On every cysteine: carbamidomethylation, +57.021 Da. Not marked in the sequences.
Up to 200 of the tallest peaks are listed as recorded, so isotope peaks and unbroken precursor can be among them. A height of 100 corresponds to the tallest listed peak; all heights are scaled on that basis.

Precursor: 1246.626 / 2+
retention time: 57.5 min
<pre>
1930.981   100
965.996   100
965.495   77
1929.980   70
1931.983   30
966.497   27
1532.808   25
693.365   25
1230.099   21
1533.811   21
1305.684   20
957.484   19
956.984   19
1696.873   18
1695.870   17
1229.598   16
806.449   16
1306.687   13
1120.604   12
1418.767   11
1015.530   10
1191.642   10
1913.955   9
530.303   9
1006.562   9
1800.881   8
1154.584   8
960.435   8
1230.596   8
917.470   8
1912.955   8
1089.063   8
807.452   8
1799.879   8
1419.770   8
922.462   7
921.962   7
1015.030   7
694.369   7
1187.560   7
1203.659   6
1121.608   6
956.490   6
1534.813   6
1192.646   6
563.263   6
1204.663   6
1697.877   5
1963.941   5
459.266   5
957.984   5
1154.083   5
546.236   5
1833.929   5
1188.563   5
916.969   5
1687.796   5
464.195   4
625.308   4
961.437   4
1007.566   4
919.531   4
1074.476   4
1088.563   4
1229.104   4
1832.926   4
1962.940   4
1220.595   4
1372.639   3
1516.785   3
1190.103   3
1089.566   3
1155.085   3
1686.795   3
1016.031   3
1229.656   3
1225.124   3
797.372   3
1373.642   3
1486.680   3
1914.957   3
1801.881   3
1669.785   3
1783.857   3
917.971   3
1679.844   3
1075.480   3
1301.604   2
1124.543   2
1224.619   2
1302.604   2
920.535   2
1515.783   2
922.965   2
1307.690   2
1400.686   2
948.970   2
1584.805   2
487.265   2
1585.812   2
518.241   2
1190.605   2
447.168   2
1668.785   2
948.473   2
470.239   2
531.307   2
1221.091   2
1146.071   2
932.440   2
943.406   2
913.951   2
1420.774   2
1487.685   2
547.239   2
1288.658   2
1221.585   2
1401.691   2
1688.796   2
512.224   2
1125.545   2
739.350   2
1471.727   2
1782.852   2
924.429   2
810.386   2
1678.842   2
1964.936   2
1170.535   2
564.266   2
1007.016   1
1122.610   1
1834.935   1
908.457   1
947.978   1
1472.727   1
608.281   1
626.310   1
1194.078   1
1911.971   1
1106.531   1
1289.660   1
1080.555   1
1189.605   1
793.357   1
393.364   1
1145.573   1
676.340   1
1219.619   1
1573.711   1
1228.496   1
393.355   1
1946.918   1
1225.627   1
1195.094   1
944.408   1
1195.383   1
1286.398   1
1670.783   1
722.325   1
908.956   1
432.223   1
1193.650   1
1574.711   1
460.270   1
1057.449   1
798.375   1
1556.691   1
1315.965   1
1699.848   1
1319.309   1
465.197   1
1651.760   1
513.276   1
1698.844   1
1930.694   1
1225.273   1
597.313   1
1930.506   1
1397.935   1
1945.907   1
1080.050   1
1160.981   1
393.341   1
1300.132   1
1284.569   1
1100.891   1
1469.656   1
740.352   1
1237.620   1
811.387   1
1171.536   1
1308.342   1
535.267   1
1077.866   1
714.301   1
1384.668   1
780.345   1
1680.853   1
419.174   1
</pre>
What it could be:
  NAMFVPHYNLNANSIIYALNGR (very strong)
Mods: none
Intensity explained: 86%
Neutral mass: 2491.237 Da
Order not shown by the fragments: L19-R22
Annotated peaks: y(4) at 459.266, y(5) at 530.303, y(6) at 693.365, y(7) at 806.449, y(8) at 919.531, y(9) at 1006.562, y(10) at 1120.604, y(11) at 1191.642, y(12) at 1305.684, y(13) at 1418.767, y(14) at 1532.808, y(15) at 1695.870, y(16) at 1832.926, y(16)^2 at 916.969, y(17) at 1929.980, y(17)^2 at 965.495, y(18)^2 at 1015.030, y(19)^2 at 1088.563, y(20)^2 at 1154.083, y(21)^2 at 1189.605, b(4) at 464.195, b(5) at 563.263, b(7) at 797.372, b(8) at 960.435, b(9) at 1074.476, b(10) at 1187.560, b(11) at 1301.604, b(12) at 1372.639, b(13) at 1486.680, b(14) at 1573.711, b(15) at 1686.795, b(16) at 1799.879, b(17) at 1962.940, y(5)-NH3 at 513.276, y(6)-NH3 at 676.340, y(12)-NH3 at 1288.658, y(14)-NH3 at 1515.783, y(15)-NH3 at 1678.842, y(16)-NH3^2 at 908.457, y(17)-H2O at 1911.971, y(17)-NH3 at 1912.955, y(17)-H2O^2 at 956.490, y(17)-NH3^2 at 956.984, y(19)-NH3^2 at 1080.050, y(20)-NH3^2 at 1145.573, b(4)-NH3 at 447.168, b(5)-NH3 at 546.236, b(7)-NH3 at 780.345, b(8)-NH3 at 943.406, b(9)-NH3 at 1057.449, b(10)-NH3 at 1170.535, b(11)-NH3 at 1284.569, b(13)-NH3 at 1469.656, b(14)-NH3 at 1556.691, b(15)-H2O at 1668.785, b(15)-NH3 at 1669.785, b(16)-NH3 at 1782.852, b(17)-NH3 at 1945.907, a(5) at 535.267, a(8) at 932.440, p-H2O^2 at 1237.620, int PHYN at 512.224, int PHYNL at 625.308, int PHYNLN at 739.350, y(4) 13C at 460.270, b(4) 13C at 465.197, y(5) 13C at 531.307, b(5)-NH3 13C at 547.239, b(5) 13C at 564.266, int PHYNL 13C at 626.310, y(6) 13C at 694.369, int PHYNLN 13C at 740.352, b(7) 13C at 798.375, y(7) 13C at 807.452, y(16)-NH3^2 13C at 908.956, y(16)^2 13C at 917.470, y(16)^2 13C2 at 917.971, y(8) 13C at 920.535, b(8)-NH3 13C at 944.408, y(17)-NH3^2 13C at 957.484, y(17)-NH3^2 13C2 at 957.984, b(8) 13C at 961.437, y(17)^2 13C at 965.996, y(17)^2 13C2 at 966.497, y(9) 13C at 1007.566, y(18)^2 13C at 1015.530, y(18)^2 13C2 at 1016.031, b(9) 13C at 1075.480, y(19)-NH3^2 13C at 1080.555, y(19)^2 13C at 1089.063, y(19)^2 13C2 at 1089.566, y(10) 13C at 1121.608, y(10) 13C2 at 1122.610, y(20)-NH3^2 13C at 1146.071, y(20)^2 13C at 1154.584, y(20)^2 13C2 at 1155.085, b(10)-NH3 13C at 1171.536, b(10) 13C at 1188.563, y(21)^2 13C at 1190.103, y(21)^2 13C2 at 1190.605, y(11) 13C at 1192.646, y(11) 13C2 at 1193.650, y(12)-NH3 13C at 1289.660, b(11) 13C at 1302.604, y(12) 13C at 1306.687, y(12) 13C2 at 1307.690, b(12) 13C at 1373.642, y(13) 13C at 1419.770, y(13) 13C2 at 1420.774, b(13) 13C at 1487.685, y(14)-NH3 13C at 1516.785, y(14) 13C at 1533.811, y(14) 13C2 at 1534.813, b(14) 13C at 1574.711, b(15)-NH3 13C at 1670.783, y(15)-NH3 13C at 1679.844, y(15)-NH3 13C2 at 1680.853, b(15) 13C at 1687.796, b(15) 13C2 at 1688.796, y(15) 13C at 1696.873, y(15) 13C2 at 1697.877, b(16)-NH3 13C at 1783.857, b(16) 13C at 1800.881, b(16) 13C2 at 1801.881, y(16) 13C at 1833.929, y(16) 13C2 at 1834.935, y(17)-NH3 13C at 1913.955, y(17)-NH3 13C2 at 1914.957, y(17) 13C at 1930.981, y(17) 13C2 at 1931.983, b(17)-NH3 13C at 1946.918, b(17) 13C at 1963.941, b(17) 13C2 at 1964.936

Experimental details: The digestion used trypsin. Spectra from LTQ Orbitrap, fragmentation method CID.